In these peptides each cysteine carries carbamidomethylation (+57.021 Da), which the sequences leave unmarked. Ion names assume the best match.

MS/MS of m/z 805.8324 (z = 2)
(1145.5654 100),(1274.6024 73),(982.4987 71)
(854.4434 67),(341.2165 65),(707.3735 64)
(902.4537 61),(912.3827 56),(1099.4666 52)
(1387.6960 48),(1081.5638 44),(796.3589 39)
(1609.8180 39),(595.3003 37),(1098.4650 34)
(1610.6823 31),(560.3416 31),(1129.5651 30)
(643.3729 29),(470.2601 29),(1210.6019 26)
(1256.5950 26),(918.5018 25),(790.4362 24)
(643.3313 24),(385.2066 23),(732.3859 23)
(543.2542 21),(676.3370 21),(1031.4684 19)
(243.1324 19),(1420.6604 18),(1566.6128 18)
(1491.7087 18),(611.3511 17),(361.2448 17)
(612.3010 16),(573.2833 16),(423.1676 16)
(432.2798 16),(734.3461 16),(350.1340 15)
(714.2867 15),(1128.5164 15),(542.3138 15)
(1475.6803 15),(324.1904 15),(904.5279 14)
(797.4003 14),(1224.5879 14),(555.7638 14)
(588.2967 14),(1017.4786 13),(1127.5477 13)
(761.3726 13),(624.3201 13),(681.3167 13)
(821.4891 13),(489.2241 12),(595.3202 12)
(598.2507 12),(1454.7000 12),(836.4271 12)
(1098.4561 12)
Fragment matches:
y4: 595.3003
y7: 912.3827
y8: 1098.4650
b3: 350.1340
Top candidate: EGYYWDSDFCIR
Chance of being right: 0.90
PTMs: only the fixed ones
Molecular formula: C73H95N17O23S
Explained intensity: 8%
Backbone bonds with an ion: 4 of 11

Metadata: Proteins were cut into peptides with trypsin. Spectra from timsTOF Pro.